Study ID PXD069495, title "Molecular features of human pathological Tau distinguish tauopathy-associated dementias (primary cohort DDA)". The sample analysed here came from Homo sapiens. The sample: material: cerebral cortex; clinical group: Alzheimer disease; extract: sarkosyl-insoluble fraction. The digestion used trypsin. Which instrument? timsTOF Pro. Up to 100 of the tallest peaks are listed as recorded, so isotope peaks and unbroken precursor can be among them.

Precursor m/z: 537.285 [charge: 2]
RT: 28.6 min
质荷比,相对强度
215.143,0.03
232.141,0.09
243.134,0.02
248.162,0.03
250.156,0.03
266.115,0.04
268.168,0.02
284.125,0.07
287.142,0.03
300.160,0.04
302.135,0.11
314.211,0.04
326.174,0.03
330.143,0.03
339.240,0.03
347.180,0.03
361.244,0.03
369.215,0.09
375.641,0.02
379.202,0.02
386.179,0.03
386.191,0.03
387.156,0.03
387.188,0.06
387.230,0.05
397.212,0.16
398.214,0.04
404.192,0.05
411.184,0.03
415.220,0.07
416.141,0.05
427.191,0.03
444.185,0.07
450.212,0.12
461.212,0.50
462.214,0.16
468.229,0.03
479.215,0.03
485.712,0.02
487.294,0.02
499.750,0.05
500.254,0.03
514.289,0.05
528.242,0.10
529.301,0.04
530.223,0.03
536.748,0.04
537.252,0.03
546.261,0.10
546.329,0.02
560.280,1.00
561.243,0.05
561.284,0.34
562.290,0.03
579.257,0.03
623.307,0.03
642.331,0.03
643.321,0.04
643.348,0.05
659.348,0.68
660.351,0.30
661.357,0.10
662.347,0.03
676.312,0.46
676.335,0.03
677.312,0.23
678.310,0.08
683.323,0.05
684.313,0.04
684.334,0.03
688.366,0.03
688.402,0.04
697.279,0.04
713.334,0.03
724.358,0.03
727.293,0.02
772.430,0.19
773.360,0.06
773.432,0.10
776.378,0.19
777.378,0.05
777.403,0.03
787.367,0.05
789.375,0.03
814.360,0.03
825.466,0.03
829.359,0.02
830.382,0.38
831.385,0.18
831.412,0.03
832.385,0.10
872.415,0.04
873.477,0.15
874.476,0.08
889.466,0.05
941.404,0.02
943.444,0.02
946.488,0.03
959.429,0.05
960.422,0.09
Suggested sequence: EATLVVGGDGR, very strong, 99%
Formula: C44H76N14O17; Calculated monoisotopic mass: 1072.5513 Da; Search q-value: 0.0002; Source protein: Phosphoglucomutase-1 (PGM1, P36871); Position in protein: 54-64; Measured neutral mass: 1072.555 Da; Cleavage: one end was not made by the enzyme
Fragment annotation:
| m/z | ion |
|---|---|
| 232.141 | y2 |
| 284.125 | b3-H2O |
| 302.135 | b3 |
| 330.143 | y3-NH3 |
| 386.179 | y4-H2O |
| 397.212 | b4-H2O |
| 398.214 | b4-H2O M+1 |
| 404.192 | y4 |
| 415.220 | b4 |
| 444.185 | y5-NH3 |
| 461.212 | y5 |
| 462.214 | y5 M+1 |
| 514.289 | b5 |
| 560.280 | y6 |
| 561.284 | y6 M+1 |
| 562.290 | y6 M+2 |
| 659.348 | y7 |
| 660.351 | y7 M+1 |
| 661.357 | y7 M+2 |
| 772.430 | y8 |
| 773.432 | y8 M+1 |
| 873.477 | y9 |
| 874.476 | y9 M+1 |